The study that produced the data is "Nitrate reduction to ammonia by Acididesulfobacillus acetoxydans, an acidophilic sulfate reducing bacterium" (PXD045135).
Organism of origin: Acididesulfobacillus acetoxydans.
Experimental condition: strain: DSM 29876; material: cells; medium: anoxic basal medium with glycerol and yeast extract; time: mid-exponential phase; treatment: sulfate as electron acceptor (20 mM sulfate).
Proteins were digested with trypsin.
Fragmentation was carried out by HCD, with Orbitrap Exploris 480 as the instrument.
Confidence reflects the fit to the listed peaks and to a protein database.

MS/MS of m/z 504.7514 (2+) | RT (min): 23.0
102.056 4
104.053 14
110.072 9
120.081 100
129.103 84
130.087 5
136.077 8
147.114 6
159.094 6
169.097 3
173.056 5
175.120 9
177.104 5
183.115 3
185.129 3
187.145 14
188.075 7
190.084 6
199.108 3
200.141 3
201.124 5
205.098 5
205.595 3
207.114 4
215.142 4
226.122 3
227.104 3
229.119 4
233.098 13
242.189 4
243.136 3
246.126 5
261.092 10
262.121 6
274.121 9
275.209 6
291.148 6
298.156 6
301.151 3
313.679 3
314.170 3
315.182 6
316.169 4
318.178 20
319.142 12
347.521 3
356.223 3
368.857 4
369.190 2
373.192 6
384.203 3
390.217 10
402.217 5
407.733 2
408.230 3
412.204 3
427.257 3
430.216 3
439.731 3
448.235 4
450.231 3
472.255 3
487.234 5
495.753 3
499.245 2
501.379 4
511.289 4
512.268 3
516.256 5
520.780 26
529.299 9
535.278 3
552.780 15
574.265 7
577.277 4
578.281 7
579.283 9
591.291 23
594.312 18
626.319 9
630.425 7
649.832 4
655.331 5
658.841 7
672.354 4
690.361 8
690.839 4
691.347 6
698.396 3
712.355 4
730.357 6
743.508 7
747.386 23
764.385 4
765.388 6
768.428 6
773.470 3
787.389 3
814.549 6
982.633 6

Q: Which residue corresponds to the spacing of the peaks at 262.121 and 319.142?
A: The residue mass of glycine (G) is 57.021, which matches the gap of 57.021.

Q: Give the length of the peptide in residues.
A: 10 residues.

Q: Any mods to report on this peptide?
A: Nope.

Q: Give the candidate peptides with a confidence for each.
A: {"GGFGVSWKNG": 0.99}

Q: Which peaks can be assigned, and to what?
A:
120.081	immonium F
159.094	immonium W
173.056	y2-17
190.084	y2
262.121	b3
291.148	a4
301.151	y3-17
318.178	y3
319.142	b4
373.192	internal-VSW
384.203	internal-SWK-18
402.217	internal-SWK
487.234	b6-18
495.753	precursor-18(2+)
516.256	internal-SWKN
574.265	y5-17
591.291	y5
672.354	y6-18
690.361	y6
730.357	y7-17
747.386	y7
Probable co-eluting peptide: AKTIDPAALELLKK, 3+, precursor 504.31. Ions: y1 147.114, b2 200.141, y2 275.209, y4 501.379, b5 529.299, y5 630.425, y6 743.508, b8 768.428, y7 814.549, y9 982.633